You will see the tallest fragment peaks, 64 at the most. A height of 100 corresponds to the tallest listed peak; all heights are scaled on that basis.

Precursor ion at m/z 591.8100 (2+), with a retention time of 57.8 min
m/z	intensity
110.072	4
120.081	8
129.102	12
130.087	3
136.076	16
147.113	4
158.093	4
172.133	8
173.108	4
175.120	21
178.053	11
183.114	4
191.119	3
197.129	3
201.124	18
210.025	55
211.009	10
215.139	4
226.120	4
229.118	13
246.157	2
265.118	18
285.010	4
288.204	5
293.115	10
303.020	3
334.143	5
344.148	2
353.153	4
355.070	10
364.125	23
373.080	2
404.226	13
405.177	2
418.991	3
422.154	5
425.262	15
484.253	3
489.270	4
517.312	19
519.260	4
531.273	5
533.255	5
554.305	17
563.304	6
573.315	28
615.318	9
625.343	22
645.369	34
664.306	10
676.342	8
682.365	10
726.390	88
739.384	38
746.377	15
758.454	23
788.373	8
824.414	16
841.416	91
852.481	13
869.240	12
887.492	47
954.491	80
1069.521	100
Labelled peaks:
* 175.120 = y1 +R
* 288.204 = y2 +L
* 425.262 = y3 +H
* 554.305 = y4 +E
* 625.343 = y5 +A
* 726.390 = y6 +T
* 841.416 = y7 +D
* 954.491 = y8 +L
* 1069.521 = y9 +D
* 229.118 = b2 +ID
* 158.093 = y1-NH3
* 201.124 = a2
* 344.148 = internal DLD
* 110.072 = Imm-H
Peptide: IDLDTAEHLR
ID confidence: 0.99
Other contenders: nothing close
PTMs: none | Bonds covered: 9 of 9 | Taxon: Chlamydomonas reinhardtii | Order taken from the database: none

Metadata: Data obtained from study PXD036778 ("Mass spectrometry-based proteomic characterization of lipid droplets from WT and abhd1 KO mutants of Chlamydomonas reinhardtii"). The biological source of the sample is Chlamydomonas reinhardtii. Conditions of this sample: material: isolated lipid droplets; treatment: nitrogen starvation; genotype: abhd1-1 knockout. The digest was prepared with trypsin. Spectra were acquired on Q Exactive HF.